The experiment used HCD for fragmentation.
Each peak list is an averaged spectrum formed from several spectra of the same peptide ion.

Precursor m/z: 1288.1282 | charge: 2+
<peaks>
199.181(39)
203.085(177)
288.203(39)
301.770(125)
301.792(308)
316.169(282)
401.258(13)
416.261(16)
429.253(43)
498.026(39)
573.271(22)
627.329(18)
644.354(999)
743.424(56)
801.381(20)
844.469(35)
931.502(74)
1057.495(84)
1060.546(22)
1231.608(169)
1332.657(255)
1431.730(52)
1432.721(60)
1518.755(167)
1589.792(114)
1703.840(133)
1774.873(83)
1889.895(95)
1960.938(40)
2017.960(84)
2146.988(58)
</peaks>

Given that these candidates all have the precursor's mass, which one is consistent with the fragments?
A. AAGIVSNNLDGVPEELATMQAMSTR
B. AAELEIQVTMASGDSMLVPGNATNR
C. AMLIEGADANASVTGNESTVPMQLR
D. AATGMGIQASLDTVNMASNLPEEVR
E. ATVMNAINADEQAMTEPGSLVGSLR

Best fit: C
b and y ions matched: 0 for A, 1 for B, 23 for C, 2 for D and 1 for E.

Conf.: almost certain, 99%
Ions assigned:
288.203: y(2)
416.261: y(3)
644.354: y(5)
743.424: y(6)
844.469: y(7)
931.502: y(8)
1060.546: y(9)
1231.608: y(11)
1332.657: y(12)
1431.730: y(13)
1518.755: y(14)
1589.792: y(15)
1703.840: y(16)
1774.873: y(17)
1889.895: y(18)
1960.938: y(19)
2017.960: y(20)
2146.988: y(21)
203.085: b(2)
316.169: b(3)
429.253: b(4)
801.381: b(8)
1057.495: b(11)
627.329: y(5)-NH3
401.258: a(4)
1432.721: y(13) isotope